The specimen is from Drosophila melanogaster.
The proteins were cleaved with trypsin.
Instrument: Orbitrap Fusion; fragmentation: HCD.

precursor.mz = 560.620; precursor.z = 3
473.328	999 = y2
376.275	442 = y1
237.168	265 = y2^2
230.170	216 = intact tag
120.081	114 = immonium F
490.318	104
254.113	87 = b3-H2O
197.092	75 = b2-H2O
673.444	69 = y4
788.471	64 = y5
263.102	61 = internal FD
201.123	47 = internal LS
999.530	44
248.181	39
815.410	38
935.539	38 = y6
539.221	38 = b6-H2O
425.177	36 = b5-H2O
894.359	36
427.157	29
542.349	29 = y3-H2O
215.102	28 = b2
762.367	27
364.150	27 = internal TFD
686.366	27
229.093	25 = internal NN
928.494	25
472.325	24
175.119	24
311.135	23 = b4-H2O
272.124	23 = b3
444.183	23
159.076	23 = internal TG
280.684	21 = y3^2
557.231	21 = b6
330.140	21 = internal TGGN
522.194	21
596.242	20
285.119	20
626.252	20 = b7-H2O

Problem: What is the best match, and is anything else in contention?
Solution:
  (ac)-ATGGNNSTFDLSPK(tmt) (confidence 99%)